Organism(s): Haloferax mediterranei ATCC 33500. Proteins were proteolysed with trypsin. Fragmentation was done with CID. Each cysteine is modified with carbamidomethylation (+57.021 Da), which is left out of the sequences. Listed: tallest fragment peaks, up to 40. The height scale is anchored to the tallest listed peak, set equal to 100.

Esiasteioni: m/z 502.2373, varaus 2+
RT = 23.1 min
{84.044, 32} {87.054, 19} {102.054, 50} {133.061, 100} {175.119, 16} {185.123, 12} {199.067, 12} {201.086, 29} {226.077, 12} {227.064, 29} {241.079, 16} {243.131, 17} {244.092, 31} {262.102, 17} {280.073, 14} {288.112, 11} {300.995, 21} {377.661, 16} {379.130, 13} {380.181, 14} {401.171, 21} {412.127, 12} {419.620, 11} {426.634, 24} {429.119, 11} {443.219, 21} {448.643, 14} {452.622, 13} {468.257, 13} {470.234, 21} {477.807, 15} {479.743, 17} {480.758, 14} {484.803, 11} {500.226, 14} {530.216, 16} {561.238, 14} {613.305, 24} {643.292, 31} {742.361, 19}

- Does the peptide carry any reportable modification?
  None.

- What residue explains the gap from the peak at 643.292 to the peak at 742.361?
  The residue mass of valine (V) is 99.068, which matches the gap of 99.069.

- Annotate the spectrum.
  133.061 y1 +N, 262.102 y2 +E, 243.131 b2 +IE, 443.219 b4 +EA, 643.292 b6 +AE, 742.361 b7 +V, 244.092 y2-H2O, 84.044 immonium E-H2O, 87.054 immonium N, 102.054 immonium E

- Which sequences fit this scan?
  IEEAAEVEN (99%)

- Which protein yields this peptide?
  Transcriptional regulator (HFX_1141, I3R3P7), residues 93 to 101.

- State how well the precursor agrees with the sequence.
  The calculated value is m/z 502.2326, and the resulting error is +9.4 ppm.